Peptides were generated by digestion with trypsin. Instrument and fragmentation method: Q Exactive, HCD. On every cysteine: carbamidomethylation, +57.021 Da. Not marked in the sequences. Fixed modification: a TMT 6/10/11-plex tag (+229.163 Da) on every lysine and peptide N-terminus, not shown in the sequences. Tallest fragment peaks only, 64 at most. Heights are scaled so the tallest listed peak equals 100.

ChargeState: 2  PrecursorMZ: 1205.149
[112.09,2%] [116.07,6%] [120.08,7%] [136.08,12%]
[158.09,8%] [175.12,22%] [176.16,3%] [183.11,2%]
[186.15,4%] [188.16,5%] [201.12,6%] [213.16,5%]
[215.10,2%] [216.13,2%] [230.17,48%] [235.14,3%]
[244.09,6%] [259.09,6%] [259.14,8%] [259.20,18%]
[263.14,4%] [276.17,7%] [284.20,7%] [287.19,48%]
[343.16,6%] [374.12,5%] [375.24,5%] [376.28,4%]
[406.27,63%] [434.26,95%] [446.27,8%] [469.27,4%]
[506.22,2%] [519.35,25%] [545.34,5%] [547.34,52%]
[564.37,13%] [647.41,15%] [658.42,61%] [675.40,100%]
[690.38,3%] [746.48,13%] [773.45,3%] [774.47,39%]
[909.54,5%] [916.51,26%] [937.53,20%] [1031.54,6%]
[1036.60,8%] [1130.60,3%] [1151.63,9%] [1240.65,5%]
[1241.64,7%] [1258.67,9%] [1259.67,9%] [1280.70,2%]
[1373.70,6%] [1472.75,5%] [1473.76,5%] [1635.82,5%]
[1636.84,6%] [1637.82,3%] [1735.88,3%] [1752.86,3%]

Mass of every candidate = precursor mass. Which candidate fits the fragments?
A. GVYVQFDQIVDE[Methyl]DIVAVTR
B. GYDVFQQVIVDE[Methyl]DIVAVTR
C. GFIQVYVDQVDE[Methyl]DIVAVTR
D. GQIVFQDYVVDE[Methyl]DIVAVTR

Option C, GFIQVYVDQVDE[Methyl]DIVAVTR. Matched b and y ions by option: 12 for A, 12 for B, 23 for C and 14 for D.

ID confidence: 0.90
Fragment annotation: {"immonium R-NH3": 112.09, "immonium F": 120.08, "immonium Y": 136.08, "y(1)-NH3": 158.09, "y(1)": 175.12, "internal VT-H2O": 183.11, "internal VT": 201.12, "internal IV": 213.16, "internal VD": 215.10, "tag ion": 230.17, "internal VY-CO": 235.14, "internal DQ": 244.09, "internal DE[Methyl]": 259.09, "y(2)-NH3": 259.14, "a(1)": 259.20, "internal VY": 263.14, "y(2)": 276.17, "internal IVA": 284.20, "b(1)": 287.19, "internal VDQ": 343.16, "internal DE[Methyl]D": 374.12, "y(3)": 375.24, "a(2)": 406.27, "b(2)": 434.26, "y(4)": 446.27, "internal YVDQ": 506.22, "a(3)": 519.35, "y(5)": 545.34, "b(3)": 547.34, "a(4)": 647.41, "y(6)": 658.42, "b(4)": 675.40, "a(5)": 746.48, "y(7)": 773.45, "b(5)": 774.47, "a(6)": 909.54, "y(8)": 916.51, "b(6)": 937.53, "y(9)": 1031.54, "b(7)": 1036.60, "y(10)": 1130.60, "b(8)": 1151.63, "y(11)-H2O": 1240.65, "y(11)-NH3": 1241.64, "y(11)": 1258.67, "y(11) 13C": 1259.67, "y(12)": 1373.70, "y(13)": 1472.75, "y(13) 13C": 1473.76, "y(14)": 1635.82, "b(12)": 1636.84}